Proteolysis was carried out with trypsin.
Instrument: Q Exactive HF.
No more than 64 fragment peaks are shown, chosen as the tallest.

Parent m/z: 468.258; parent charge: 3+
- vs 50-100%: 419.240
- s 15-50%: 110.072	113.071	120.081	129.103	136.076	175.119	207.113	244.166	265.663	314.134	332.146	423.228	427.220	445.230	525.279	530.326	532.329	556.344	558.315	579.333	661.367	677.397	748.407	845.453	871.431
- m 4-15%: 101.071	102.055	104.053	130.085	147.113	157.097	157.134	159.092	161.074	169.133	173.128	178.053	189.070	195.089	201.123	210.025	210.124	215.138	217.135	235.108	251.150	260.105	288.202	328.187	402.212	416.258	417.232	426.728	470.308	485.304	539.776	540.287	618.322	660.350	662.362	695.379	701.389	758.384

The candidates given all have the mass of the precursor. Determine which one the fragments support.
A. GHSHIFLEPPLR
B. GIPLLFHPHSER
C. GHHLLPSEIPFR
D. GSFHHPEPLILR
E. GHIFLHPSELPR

The answer is C.

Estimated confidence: near certain, 99%
Labelled peaks: 102.055 is imm(E); 110.072 is imm(H); 120.081 is imm(F); 175.119 is y1; 195.089 is b2; 210.124 is y3++; 251.150 is int. HL; 314.134 is b3-H2O; 328.187 is b6++; 332.146 is b3; 402.212 is y3-NH3; 417.232 is a4; 419.240 is y3; 423.228 is y7++; 427.220 is b4-H2O; 445.230 is b4; 532.329 is y4; 558.315 is b5; 661.367 is y5; 748.407 is y6; 845.453 is y7; 871.431 is b8